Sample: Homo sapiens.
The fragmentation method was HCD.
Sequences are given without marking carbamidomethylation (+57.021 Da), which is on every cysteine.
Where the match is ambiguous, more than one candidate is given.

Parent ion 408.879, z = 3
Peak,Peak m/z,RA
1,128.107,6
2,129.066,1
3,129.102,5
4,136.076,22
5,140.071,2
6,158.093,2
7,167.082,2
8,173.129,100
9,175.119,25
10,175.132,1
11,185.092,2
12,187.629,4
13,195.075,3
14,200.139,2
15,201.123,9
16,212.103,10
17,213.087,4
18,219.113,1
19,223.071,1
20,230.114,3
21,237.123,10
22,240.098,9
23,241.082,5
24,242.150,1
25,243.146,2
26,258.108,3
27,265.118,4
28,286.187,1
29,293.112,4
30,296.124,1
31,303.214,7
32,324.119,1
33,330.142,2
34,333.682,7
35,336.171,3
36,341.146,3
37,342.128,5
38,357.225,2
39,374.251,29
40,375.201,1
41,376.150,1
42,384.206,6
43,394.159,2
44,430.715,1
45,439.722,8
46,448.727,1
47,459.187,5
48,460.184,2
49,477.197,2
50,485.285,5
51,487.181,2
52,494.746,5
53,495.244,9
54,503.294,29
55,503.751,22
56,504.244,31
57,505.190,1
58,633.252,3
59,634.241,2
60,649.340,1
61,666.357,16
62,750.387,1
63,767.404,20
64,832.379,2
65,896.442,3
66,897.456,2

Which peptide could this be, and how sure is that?
1. SLQETYEAKR: very high

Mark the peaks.
136.076 Y immonium, 158.093 y1-NH3, 173.129 a2, 175.119 y1, 187.629 y3^2, 200.139 AK internal, 201.123 b2, 230.114 QE-CO internal, 237.123 TY-CO internal, 240.098 QE-H2O internal, 242.150 LQ internal, 243.146 y4-H2O^2, 258.108 QE internal, 265.118 TY internal, 286.187 y2-NH3, 293.112 YE internal, 303.214 y2, 333.682 y5^2, 357.225 y3-NH3, 374.251 y3, 375.201 y6-H2O^2, 376.150 ETY-H2O internal, 384.206 y6^2, 394.159 ETY internal, 439.722 y7-H2O^2, 448.727 y7^2, 485.285 y4-H2O, 503.294 y4, 503.751 y8-H2O^2, 504.244 y8-NH3^2, 666.357 y5, 767.404 y6, 896.442 y7